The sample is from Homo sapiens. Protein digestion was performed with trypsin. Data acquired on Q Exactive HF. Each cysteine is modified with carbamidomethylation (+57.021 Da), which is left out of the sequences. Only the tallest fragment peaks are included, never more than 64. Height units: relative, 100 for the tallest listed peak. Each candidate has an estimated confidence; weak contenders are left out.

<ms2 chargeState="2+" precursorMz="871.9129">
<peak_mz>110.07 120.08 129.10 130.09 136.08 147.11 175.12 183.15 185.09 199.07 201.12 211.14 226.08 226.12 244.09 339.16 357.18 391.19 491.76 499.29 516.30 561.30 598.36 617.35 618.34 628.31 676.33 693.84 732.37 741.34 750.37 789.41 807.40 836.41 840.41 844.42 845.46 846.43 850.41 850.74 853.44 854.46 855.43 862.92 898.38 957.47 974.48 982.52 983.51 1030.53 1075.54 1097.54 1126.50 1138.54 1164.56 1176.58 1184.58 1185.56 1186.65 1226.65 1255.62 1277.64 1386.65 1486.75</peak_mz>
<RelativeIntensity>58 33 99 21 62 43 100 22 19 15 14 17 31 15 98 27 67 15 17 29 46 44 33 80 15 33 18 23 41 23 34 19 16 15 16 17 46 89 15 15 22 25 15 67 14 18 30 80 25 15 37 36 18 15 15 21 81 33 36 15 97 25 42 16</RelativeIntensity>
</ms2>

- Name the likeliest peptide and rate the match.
  ENLMASDHLDTPMLR
Reliability: confident, 99%
Competing matches: none close

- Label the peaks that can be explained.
  175.12: y1, 244.09: b2, 1255.62: y11, 1184.58: y10, 617.35: y5, 982.52: y8, 357.18: b3, 862.92: p-H2O++, 110.07: immonium H, 516.30: y4, 845.46: y7, 1386.65: y12, 732.37: y6, 1097.54: y9, 750.37: y13++, 628.31: y11++, 226.08: b2-H2O, 339.16: b3-H2O, 693.84: y12++, 1126.50: b10, 491.76: y8++, 807.40: y14++, 898.38: b8

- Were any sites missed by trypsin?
  None.

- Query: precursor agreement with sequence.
  With a calculated m/z of 871.9136, the error comes to -0.9 ppm.